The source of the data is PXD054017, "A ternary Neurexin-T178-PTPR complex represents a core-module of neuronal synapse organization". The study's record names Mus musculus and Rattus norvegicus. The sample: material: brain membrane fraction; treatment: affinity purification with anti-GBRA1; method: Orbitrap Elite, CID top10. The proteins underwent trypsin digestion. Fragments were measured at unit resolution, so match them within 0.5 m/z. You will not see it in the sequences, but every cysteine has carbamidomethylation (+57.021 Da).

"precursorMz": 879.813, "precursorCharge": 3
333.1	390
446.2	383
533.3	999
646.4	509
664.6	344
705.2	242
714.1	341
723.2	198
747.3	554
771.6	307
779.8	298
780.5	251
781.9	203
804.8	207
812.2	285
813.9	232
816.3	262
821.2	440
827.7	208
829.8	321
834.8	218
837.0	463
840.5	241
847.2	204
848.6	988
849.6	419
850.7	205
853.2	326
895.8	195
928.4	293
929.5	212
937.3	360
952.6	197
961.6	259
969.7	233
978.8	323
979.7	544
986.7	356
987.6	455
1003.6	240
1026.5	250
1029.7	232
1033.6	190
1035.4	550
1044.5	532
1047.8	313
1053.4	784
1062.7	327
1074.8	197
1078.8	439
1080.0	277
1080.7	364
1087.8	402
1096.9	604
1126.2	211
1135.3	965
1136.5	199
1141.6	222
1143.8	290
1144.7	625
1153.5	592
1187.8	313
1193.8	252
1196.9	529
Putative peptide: ESVPARTVFGVTTVLTMTTLSISAR (confidence 99%)
Formula: C115H197N31O37S
Share of listed intensity explained: 48%
Residues the ladder does not order: S2-V8, T12-V14, A24-R25
Assignments:
333.1,y3
446.2,y4
533.3,y5
646.4,y6
747.3,y7
848.6,y8
979.7,y9
1080.7,y10
1193.8,y11
837.0,y24³⁺
840.5,b8
987.6,b9
1044.5,b10
1143.8,b11
779.8,b15²⁺
829.8,b16²⁺
895.8,b17²⁺
1053.4,b20²⁺
1096.9,b21²⁺
1153.5,b22²⁺
1196.9,b23²⁺
961.6,y9-H2O
1026.5,b10-H2O
849.6,y8 isotope